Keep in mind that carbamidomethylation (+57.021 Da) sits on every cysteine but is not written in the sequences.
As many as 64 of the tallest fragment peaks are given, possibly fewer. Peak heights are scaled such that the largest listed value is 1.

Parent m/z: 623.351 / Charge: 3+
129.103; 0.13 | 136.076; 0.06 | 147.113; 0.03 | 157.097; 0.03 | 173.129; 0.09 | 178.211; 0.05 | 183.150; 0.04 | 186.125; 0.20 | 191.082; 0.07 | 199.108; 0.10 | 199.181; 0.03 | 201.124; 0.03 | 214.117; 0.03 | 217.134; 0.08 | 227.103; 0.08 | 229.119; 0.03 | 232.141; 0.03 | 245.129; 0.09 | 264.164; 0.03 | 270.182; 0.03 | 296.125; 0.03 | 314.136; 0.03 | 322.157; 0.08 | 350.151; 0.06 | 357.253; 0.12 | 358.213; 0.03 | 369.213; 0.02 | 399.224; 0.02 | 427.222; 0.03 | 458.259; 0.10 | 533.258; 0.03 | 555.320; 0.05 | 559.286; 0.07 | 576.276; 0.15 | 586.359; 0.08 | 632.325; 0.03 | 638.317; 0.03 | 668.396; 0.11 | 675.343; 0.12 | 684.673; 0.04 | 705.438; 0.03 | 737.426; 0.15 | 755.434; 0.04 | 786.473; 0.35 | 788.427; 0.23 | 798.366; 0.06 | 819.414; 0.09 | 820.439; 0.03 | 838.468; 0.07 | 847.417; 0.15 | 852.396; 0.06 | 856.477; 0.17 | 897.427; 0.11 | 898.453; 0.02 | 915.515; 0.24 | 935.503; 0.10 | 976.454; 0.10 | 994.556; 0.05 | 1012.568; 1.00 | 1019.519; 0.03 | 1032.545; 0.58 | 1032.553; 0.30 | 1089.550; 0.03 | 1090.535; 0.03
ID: KLDTPISTPESIQTPIK - 99%
Modified residues: none | Elemental formula: C83H142N20O28 | Calculated monoisotopic mass: 1867.0302 Da | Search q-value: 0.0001 | Taxon: Trichoplusia ni
Assignments: y(1) 147.113; y(3) 357.253; y(5) 586.359; y(7) 786.473; y(8) 915.515; y(9) 1012.568; b(4) 458.259; b(5) 555.320; b(6) 668.396; b(7) 755.434; b(8) 856.477; y(1)-H2O 129.103; y(9)-H2O 994.556; b(7)-H2O 737.426; b(7)-H2O++ 369.213; b(8)-H2O 838.468; b(9)-H2O 935.503; internal IS-CO 173.129; internal TP 199.108; internal IS 201.124; internal PE 227.103; internal LD 229.119; internal DTP-H2O 296.125; internal DTP 314.136; internal TPIS 399.224; internal LDTP 427.222

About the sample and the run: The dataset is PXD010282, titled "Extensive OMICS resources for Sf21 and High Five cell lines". The study's record names Spodoptera frugiperda and Trichoplusia ni. Experimental condition: strain: High Five; material: cells; extract: tryptic peptides, high pH reversed-phase prefractionated; method: MaxQuant Andromeda peak list, HCD FTMS. Digest: trypsin. Fragment m/z values are singly charged equivalents where a charge could be assigned, and as recorded otherwise.